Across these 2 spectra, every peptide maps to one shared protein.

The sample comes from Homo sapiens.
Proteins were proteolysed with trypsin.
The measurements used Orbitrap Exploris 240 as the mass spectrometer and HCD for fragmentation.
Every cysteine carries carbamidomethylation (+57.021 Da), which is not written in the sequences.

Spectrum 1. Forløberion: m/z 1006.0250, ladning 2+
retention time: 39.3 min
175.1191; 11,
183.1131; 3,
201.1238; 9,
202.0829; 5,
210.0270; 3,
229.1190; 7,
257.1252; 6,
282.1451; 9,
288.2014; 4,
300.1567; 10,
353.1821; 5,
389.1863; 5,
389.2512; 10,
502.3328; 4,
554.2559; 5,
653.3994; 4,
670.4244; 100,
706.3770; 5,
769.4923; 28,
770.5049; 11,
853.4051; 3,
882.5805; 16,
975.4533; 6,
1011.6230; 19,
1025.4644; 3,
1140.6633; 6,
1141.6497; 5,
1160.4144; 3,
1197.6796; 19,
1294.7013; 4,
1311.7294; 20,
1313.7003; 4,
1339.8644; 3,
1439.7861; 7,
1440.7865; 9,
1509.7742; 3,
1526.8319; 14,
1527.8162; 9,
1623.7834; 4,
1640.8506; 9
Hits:
  EVAANSQNGEEIVPALTLR | 99%
Identified fragments: 175.1191 [y1]; 288.2014 [y2]; 389.2512 [y3]; 502.3328 [y4]; 670.4244 [y6]; 769.4923 [y7]; 882.5805 [y8]; 1011.6230 [y9]; 1140.6633 [y10]; 1197.6796 [y11]; 1311.7294 [y12]; 1439.7861 [y13]; 1526.8319 [y14]; 1640.8506 [y15]; 229.1190 [b2]; 300.1567 [b3]; 653.3994 [y6-NH3]; 1294.7013 [y12-NH3]; 1509.7742 [y14-NH3]; 282.1451 [b3-H2O]; 353.1821 [b4-H2O]; 554.2559 [b6-H2O]; 201.1238 [a2]; 202.0829 [internal NS]; 257.1252 [internal AAN]; 1440.7865 [y13 isotope]

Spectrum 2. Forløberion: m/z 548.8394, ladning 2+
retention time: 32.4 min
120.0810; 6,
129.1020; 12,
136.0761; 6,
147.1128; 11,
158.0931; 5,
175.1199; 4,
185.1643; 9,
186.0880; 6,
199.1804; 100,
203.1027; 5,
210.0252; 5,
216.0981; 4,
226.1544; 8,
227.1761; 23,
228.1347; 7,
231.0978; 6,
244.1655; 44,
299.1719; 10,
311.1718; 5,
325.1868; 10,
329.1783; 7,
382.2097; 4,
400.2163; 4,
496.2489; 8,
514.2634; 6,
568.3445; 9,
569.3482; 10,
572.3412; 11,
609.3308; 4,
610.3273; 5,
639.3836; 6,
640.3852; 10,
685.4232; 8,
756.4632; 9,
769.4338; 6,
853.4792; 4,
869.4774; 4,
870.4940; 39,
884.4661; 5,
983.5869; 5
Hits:
  LLNAINTLPK | 99%
Identified fragments: 147.1128 [y1]; 244.1655 [y2]; 572.3412 [y5]; 685.4232 [y6]; 756.4632 [y7]; 870.4940 [y8]; 983.5869 [y9]; 227.1761 [b2]; 639.3836 [b6]; 129.1020 [y1-H2O]; 226.1544 [y2-H2O]; 853.4792 [y8-NH3]; 199.1804 [a2]; 158.0931 [internal NA-CO]; 186.0880 [internal NA]; 216.0981 [internal NT]; 228.1347 [internal LN]; 299.1719 [internal LNA]; 400.2163 [internal AINT]

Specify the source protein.
E3 ubiquitin-protein ligase DZIP3 (DZIP3, Q86Y13).

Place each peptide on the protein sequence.
LLNAINTLPK (57-66), EVAANSQNGEEIVPALTLR (88-106).

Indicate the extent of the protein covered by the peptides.
The coverage comes to 29 of 1208 residues, or 2%.